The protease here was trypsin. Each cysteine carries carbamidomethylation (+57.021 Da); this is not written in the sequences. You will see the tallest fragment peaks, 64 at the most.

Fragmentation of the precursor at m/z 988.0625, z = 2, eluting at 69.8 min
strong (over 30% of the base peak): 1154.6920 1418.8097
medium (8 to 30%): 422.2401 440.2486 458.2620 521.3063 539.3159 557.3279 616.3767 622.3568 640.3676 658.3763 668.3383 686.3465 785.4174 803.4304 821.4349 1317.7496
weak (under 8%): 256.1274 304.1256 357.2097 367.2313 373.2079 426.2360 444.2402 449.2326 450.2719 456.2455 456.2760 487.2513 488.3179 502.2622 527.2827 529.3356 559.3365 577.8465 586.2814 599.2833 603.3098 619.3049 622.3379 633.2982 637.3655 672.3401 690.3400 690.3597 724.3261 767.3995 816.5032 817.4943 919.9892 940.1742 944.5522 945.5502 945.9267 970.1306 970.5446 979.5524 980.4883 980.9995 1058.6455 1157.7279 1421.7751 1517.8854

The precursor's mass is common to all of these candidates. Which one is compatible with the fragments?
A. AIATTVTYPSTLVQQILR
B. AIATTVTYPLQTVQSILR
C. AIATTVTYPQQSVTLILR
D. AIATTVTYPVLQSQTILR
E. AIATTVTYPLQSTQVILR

The answer is B.

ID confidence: 0.99
Ion assignments:
mz,ion
357.2097,b4
373.2079,internal ATTV
440.2486,b5-H2O
458.2620,b5
488.3179,y4
502.2622,internal YPLQ
529.3356,a6
539.3159,b6-H2O
557.3279,b6
577.8465,y10++
616.3767,y5
640.3676,b7-H2O
658.3763,b7
803.4304,b8-H2O
816.5032,y7
821.4349,b8
944.5522,y8
945.5502,y8 M+1
979.5524,precursor-NH3++
1154.6920,y10
1317.7496,y11
1418.8097,y12
1517.8854,y13